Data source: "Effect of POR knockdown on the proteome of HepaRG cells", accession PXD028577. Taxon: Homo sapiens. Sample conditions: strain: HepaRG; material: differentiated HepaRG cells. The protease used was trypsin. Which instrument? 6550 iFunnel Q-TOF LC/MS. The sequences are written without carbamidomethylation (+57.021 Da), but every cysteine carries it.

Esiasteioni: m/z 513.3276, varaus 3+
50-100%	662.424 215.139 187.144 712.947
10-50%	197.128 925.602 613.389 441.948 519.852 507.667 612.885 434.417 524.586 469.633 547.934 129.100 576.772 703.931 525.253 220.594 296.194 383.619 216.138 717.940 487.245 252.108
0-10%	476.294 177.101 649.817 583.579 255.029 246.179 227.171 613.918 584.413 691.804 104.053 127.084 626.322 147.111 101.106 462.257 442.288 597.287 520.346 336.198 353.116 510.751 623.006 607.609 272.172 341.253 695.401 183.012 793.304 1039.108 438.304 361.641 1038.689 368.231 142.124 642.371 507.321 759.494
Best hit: ITVWLDLLKPIVK (firm, 99%)
Molecular formula: C76H128N16O17
Error: -2.2 ppm
Intensity explained: 55%
Cleavages seen: 8 of 12
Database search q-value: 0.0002
From protein: FERM, ARHGEF and pleckstrin domain-containing protein 1 (FARP1, Q9Y4F1)
Taxon: Homo sapiens
Annotation:
147.111,y1
246.179,y2
584.413,y5
925.602,y8
1038.689,y9
519.852,y9^2
612.885,y10^2
662.424,y11^2
441.948,y11^3
712.947,y12^2
215.139,b2
341.253,y3-H2O
438.304,y4-H2O
703.931,y12-H2O^2
197.128,b2-H2O
296.194,b3-H2O
187.144,a2
507.321,parent-H2O^3
101.106,imm(K)
613.389,y10^2+i